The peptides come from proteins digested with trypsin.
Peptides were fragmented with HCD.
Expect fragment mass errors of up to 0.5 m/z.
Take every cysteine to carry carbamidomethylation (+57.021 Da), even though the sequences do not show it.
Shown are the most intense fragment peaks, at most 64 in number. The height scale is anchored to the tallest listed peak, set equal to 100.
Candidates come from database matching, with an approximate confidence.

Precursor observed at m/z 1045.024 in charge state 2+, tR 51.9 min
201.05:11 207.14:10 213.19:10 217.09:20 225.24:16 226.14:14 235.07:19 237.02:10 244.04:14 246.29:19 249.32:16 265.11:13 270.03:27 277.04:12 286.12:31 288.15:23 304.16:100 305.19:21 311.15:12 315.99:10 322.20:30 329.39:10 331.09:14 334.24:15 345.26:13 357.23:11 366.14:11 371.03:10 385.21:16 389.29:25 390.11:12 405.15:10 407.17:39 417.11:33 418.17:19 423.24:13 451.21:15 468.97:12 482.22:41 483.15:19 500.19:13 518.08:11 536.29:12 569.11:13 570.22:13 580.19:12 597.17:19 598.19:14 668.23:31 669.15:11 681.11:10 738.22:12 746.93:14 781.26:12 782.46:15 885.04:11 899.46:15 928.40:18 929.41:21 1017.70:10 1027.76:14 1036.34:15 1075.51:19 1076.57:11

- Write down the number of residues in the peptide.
  Number of residues: 18.

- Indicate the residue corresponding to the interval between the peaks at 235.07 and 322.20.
  The gap is 87.13, which matches serine (S), residue mass 87.03.

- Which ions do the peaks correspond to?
  246.29 [y(2)], 345.26 [y(3)], 482.22 [y(4)], 597.17 [y(5)], 668.23 [y(6)], 781.26 [y(7)], 928.40 [y(8)], 1075.51 [y(9)], 235.07 [b(2)], 322.20 [b(3)], 217.09 [b(2)-H2O], 304.16 [b(3)-H2O], 417.11 [b(4)-H2O], 681.11 [b(6)-H2O], 738.22 [b(7)-H2O], 207.14 [a(2)], 407.17 [a(4)], 570.22 [a(5)], 580.19 [b(5)-H2O or y(5)-NH3], 669.15 [y(6) iso1], 1076.57 [y(9) iso1]

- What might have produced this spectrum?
  FSSIYTGEEFFLADHVVK
Confidence: confident

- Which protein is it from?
  Polyketide synthase PksN (pksN, O31782), residues 3222 to 3239.

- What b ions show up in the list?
  b2 and b3.

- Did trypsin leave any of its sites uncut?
  Zero.